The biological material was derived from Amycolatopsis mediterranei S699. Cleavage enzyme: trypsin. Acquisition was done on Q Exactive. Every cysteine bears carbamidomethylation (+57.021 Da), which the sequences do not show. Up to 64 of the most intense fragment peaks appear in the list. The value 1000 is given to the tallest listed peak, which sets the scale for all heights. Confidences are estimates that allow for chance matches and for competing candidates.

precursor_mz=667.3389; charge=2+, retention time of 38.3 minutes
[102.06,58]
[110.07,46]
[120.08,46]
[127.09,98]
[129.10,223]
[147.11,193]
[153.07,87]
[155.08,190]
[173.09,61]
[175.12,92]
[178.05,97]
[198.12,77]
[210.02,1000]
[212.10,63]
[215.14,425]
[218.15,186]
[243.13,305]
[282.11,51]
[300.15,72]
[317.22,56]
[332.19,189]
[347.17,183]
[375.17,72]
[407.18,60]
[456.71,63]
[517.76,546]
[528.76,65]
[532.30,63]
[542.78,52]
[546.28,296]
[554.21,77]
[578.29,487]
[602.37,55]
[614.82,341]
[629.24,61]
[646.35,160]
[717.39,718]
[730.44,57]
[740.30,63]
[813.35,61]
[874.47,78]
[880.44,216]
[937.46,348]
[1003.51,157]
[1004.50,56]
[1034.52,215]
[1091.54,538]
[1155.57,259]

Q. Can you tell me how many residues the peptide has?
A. 13 residues in total.

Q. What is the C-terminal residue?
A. Lysine, symbol K.

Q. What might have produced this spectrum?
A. IEGPGYANSLGQK
Probability correct: 0.99

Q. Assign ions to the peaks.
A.
| m/z | ion |
|---|---|
| 717.39 | y7 |
| 517.76 | y10²⁺ |
| 1091.54 | y11 |
| 215.14 | a2 |
| 937.46 | y9 |
| 243.13 | b2 |
| 546.28 | y11²⁺ |
| 129.10 | y1-H2O |
| 880.44 | y8 |
| 1034.52 | y10 |
| 147.11 | y1 |
| 155.08 | internal-GP |
| 332.19 | y3 |
| 646.35 | y6 |
| 127.09 | internal-GP-CO |
| 375.17 | internal-GPGY |
| 300.15 | b3 |
| 212.10 | internal-GPG |
| 532.30 | y5 |
| 102.06 | immonium E |

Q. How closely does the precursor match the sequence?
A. The calculated m/z equals 667.3410; accordingly, the error equals -3.1 ppm.

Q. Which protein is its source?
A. Maltooligosyl trehalose synthase (RAM_13175, A0A9R0NV42), residues 585 to 597.

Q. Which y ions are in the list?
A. y1, y3, y5, y6, y7, y8, y9, y10 and y11.

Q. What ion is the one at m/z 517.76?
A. At m/z 517.76 the ion is y10²⁺, which denotes the last 10 residues (PGYANSLGQK), charge 2+.